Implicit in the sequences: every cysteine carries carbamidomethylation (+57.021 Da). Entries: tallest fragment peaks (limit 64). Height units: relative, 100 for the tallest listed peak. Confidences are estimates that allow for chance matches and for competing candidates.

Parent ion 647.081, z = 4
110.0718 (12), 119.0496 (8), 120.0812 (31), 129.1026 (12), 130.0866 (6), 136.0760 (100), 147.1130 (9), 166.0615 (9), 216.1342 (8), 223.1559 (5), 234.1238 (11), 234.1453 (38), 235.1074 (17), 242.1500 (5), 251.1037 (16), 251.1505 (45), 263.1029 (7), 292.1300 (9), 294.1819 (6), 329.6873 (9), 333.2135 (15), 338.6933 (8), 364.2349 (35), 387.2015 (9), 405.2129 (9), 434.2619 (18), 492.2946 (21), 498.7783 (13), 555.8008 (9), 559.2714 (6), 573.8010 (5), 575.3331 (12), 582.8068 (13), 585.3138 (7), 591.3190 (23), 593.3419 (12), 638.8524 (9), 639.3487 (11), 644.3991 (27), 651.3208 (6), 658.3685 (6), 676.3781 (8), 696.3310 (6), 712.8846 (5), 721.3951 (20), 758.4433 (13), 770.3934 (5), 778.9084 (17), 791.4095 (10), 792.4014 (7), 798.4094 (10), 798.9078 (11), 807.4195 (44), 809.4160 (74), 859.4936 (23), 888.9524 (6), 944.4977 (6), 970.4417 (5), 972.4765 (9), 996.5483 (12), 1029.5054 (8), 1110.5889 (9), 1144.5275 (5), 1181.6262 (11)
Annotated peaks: 147.1130 y1 +K | 234.1453 y2 +S | 333.2135 y3 +V | 434.2619 y4 +T | 644.3991 y6 +PL | 758.4433 y7 +N | 859.4936 y8 +T | 996.5483 y9 +H | 498.7783 y9++ | 1110.5889 y10 +N | 555.8008 y10++ | 1181.6262 y11 +A | 591.3190 y11++ | 721.3951 y13++ +FL | 778.9084 y14++ +N[Deamidated] | 807.4195 y15++ +G | 888.9524 y16++ +Y | 251.1505 b2 +IH | 364.2349 b3 +L | 492.2946 b4 +Q | 593.3419 b5 +T | 809.4160 b7 +TD | 405.2129 b7++ | 972.4765 b8 +Y | 1029.5054 b9 +G | 1144.5275 b10 +N[Deamidated] | 129.1026 y1-H2O | 130.0866 y1-NH3 | 216.1342 y2-H2O | 582.8068 y11-NH3++ | 638.8524 y12-H2O++ | 639.3487 y12-NH3++ | 712.8846 y13-NH3++ | 770.3934 y14-NH3++ | 798.4094 y15-H2O++ | 798.9078 y15-NH3++ | 575.3331 b5-H2O | 676.3781 b6-H2O | 338.6933 b6-H2O++ | 791.4095 b7-H2O | 223.1559 a2 | 235.1074 int N[Deamidated]F-CO | 242.1500 int LQ | 263.1029 int N[Deamidated]F | 110.0718 imm. H | 120.0812 imm. F | 136.0760 imm. Y
Rank 1: IHLQTTDYGN[Deamidated]FLANHTNPLTVSK [very strong, 99%]
Modified residues: deamidation on N10 | Elemental formula: C115H177N31O37 | Backbone bonds with an ion: 18 of 22 | Organism: Homo sapiens

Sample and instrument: Origin (species): Homo sapiens. Digestion protease: trypsin. Fragmentation mode: HCD.